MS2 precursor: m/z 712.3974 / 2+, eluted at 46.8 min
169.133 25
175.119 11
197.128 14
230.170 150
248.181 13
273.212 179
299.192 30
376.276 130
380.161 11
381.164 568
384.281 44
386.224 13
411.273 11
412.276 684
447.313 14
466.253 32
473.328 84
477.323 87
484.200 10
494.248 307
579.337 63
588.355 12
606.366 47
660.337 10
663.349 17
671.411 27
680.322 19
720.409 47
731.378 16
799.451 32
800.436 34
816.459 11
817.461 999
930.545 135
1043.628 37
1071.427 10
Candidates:
1) [+229.1629]-C[+47.9847]IIPNETK[+229.1629], 45%
2) [+229.1629]-C[+47.9847]LIPNETK[+229.1629], 45%
Mass alone cannot separate the I and L versions.
Interpreted peaks (top candidate):
m/z 817.46: y5
m/z 381.16: b1
m/z 494.25: b2
m/z 230.17: tag ion
m/z 930.55: y6
m/z 376.28: y1
m/z 477.32: y2
m/z 579.34: a3
m/z 720.41: y4
m/z 606.37: y3
m/z 1043.63: y7
m/z 800.44: y5-17
m/z 799.45: y5-18
m/z 466.25: a2
m/z 588.36: y3-18

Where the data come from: Derived from Mus musculus. Sample conditions: strain: C57BL/6J; material: quadriceps muscle; extract: TiO2 phosphopeptide enrichment (acetyl-lysine flow-through); sex: male; mixed groups: young, aged, aged + Corylin, pooled reference. Proteolytic enzyme: trypsin. The instrument used was Orbitrap Fusion Lumos.